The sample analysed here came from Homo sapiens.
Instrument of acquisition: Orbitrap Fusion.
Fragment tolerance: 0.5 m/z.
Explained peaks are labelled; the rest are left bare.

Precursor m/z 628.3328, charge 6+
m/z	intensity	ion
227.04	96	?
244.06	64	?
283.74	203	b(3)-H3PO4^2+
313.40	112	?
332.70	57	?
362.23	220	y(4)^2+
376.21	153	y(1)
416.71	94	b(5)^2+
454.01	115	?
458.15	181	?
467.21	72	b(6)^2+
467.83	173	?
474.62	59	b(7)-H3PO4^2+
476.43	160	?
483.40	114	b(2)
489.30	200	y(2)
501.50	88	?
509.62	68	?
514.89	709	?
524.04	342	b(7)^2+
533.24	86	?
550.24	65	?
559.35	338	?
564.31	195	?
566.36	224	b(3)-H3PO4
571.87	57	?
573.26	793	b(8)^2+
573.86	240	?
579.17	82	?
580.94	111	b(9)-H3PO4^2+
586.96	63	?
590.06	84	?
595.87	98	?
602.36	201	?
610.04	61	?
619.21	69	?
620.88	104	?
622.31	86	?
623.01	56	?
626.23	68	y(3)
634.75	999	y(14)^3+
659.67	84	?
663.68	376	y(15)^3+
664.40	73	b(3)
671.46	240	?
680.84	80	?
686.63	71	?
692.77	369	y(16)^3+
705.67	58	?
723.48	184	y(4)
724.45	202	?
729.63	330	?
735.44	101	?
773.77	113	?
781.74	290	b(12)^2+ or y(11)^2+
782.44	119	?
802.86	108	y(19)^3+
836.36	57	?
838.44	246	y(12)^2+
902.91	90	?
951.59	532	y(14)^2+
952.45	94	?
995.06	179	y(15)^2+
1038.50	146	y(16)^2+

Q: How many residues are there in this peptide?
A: 29 amino acid residues.

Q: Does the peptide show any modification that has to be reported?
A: Yes, the following: a TMT 6/10/11-plex tag on the N-terminus, phosphorylation on T3 and a TMT 6/10/11-plex tag on K29.

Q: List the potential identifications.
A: (tmt)-RPT(ph)PATLVLTSDQSSPEIDEDRIPNPHLK(tmt), probable

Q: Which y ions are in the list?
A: y1, y2, y3, y4, y12, y14, y15, y16 and y19.

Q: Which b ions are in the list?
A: b2, b3, b5, b6, b7 and b8.

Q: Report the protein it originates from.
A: Protein phosphatase 1 regulatory subunit 1A (PPP1R1A, Q13522), residues 33 to 61.

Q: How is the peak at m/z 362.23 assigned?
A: m/z 362.23 represents y(4)^2+, namely the last 4 residues (PHLK), charge 2+.